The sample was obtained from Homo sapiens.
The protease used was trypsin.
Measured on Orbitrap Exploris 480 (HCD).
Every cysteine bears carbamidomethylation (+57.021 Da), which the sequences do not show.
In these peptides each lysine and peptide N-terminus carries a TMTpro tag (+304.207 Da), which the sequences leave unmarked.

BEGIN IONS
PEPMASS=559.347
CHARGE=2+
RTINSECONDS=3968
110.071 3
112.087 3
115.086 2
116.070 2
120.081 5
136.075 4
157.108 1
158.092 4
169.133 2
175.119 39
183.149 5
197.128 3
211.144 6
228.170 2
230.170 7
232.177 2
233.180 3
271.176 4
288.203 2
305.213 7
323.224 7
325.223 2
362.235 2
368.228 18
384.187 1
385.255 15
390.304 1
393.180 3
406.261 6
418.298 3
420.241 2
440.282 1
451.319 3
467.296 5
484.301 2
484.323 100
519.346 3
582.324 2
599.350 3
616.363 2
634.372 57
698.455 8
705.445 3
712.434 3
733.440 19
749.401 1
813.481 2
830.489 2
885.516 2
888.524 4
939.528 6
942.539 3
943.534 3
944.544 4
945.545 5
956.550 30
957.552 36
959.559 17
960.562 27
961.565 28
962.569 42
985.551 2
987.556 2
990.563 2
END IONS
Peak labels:
mz,ion
175.119,y(1)+ +R
288.203,y(2)+ +L
385.255,y(3)+ +P
484.323,y(4)+ +V
599.350,y(5)+ +N(deam)
712.434,y(6)+ +I
406.261,b(1)+ +T
519.346,b(2)+ +I
634.372,b(3)+ +N(deam)
733.440,b(4)+ +V
830.489,b(5)+ +P
157.108,y(1)-H2O+
158.092,y(1)-NH3+
271.176,y(2)-NH3+
368.228,y(3)-NH3+
467.296,y(4)-NH3+
582.324,y(5)-NH3+
616.363,b(3)-H2O+
705.445,a(4)+
169.133,internal VP-CO
183.149,internal PL-CO
197.128,internal VP
211.144,internal PL
112.087,imm(R-NH3)
305.213,whole tag
Candidates:
* TIN(deam)VPLR: almost certain
Molecular formula: C44[13C]7H89N11[15N]2O14; Explained intensity: 53%; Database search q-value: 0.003; Observed mass: 1116.679 Da